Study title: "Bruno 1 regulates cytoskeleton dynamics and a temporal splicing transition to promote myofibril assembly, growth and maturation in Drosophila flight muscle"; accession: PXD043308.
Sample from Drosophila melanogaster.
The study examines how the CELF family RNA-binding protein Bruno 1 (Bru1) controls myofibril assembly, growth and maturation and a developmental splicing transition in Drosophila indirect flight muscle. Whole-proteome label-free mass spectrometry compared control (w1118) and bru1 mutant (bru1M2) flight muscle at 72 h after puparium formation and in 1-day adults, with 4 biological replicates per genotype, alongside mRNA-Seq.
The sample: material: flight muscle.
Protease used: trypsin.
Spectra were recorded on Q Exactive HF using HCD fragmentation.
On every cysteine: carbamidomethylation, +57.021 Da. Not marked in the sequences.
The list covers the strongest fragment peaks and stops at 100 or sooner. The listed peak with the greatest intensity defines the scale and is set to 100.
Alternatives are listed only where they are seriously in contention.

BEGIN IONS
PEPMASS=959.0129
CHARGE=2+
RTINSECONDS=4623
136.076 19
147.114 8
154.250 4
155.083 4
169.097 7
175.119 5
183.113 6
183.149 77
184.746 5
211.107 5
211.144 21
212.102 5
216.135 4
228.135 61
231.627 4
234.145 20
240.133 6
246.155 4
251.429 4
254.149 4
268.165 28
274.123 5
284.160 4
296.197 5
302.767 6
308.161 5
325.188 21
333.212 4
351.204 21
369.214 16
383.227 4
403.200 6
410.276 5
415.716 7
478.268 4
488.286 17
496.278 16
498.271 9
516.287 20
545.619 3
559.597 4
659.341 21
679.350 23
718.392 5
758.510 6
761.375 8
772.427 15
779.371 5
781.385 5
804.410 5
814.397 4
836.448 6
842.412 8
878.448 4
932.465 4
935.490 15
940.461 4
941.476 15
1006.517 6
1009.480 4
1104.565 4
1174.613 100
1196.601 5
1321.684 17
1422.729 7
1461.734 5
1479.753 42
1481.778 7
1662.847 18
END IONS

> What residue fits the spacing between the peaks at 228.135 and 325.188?
They sit 97.053 apart, and that matches proline (P) (residue mass 97.053).

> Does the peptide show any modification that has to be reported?
Nope.

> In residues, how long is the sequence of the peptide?
A total of 17 residues.

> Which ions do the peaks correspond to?
1174.613: y(10), 183.149: int PI-CO, 228.135: b(2), 1479.753: y(13), 268.165: int PIG, 679.350: int PAAYLY, 659.341: y(5), 211.144: int PI, 325.188: b(3), 234.145: y(2), 136.076: imm. Y, 1321.684: y(11), 496.278: y(4), 369.214: int PIGT, 772.427: y(6), 935.490: y(7), 147.114: y(1), 1422.729: y(12), 169.097: int PA, 1006.517: y(8), 403.200: int GTFP, 836.448: y(15)-H2O 2+, 240.133: int PAA, 1461.734: y(13)-H2O, 212.102: int NP, 211.107: b(2)-NH3, 308.161: b(3)-NH3, 478.268: b(5)-NH3, 333.212: y(3), 216.135: y(2)-H2O

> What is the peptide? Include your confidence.
LNPIGTFPAAYLYYVSK
Confidence: confident, 99%
Competing matches: none close